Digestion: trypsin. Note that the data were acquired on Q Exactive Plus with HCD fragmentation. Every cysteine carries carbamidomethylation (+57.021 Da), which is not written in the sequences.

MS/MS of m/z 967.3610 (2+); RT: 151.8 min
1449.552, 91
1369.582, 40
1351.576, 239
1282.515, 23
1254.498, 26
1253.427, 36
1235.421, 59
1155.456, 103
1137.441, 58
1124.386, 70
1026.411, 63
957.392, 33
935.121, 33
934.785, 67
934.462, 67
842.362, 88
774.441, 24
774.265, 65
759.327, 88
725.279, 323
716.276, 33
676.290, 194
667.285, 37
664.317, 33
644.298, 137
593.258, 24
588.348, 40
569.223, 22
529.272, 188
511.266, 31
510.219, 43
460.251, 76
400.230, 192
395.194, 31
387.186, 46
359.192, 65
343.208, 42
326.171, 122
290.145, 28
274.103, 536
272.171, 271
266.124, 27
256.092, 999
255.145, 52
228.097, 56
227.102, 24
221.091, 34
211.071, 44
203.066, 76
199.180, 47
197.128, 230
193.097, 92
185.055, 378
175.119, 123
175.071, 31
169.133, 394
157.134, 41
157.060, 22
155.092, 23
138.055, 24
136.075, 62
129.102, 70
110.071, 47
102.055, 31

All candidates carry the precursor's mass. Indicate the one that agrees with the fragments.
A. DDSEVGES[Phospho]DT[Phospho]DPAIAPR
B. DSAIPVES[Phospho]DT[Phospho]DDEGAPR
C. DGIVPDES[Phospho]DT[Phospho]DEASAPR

(B)
Match counts for b and y ions: 3 for A, 11 for B and 3 for C.

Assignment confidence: 99%
Assignments:
m/z 256.092: b3-H2O
m/z 274.103: b3
m/z 169.133: internal-PV-CO
m/z 185.055: b2-H2O
m/z 725.279: y13-H3PO4^2+
m/z 272.171: y2
m/z 197.128: internal-PV
m/z 400.230: y4
m/z 529.272: y5
m/z 644.298: y6
m/z 175.119: y1
m/z 326.171: internal-PVE
m/z 1449.552: y13-H3PO4
m/z 842.362: y8-H3PO4
m/z 759.327: y7
m/z 203.066: b2
m/z 1124.386: y10-H3PO4
m/z 359.192: a4
m/z 774.265: y13^2+
m/z 255.145: y2-NH3
m/z 387.186: b4
m/z 343.208: y3
m/z 1253.427: y11-H3PO4
m/z 957.392: y9-H3PO4
m/z 511.266: y5-H2O
m/z 102.055: imm E
m/z 175.071: a2